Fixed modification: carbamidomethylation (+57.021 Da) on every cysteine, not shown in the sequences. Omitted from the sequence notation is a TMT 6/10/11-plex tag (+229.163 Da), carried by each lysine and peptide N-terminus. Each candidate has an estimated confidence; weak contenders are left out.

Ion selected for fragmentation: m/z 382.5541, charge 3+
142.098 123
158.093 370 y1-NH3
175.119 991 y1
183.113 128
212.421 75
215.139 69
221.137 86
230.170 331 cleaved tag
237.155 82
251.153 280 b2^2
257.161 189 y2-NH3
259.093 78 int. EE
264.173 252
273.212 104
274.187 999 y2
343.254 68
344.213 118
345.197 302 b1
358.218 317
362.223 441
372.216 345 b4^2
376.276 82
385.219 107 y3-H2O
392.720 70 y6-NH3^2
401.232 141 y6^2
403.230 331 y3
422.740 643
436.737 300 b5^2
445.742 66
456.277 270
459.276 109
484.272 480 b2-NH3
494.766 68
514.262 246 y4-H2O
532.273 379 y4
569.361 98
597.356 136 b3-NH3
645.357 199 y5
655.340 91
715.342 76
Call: DRLEEVR
Probability correct: 0.99
Mods: only the fixed ones | Elemental formula: C45[13C]4H85N14[15N]O16 | Monoisotopic mass: 1144.6403 Da | Matched intensity: 65% | Bonds covered: 6 of 6 | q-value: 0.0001 | Protein match: Apolipoprotein E (Apoe, P08226) | Organism: Mus musculus | Neutral mass: 1144.640 Da

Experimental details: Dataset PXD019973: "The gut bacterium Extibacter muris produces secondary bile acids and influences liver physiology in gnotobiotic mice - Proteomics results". The sample comes from Mus musculus. The sample: material: liver. The sample was digested using trypsin. Instrument of acquisition: Q Exactive HF.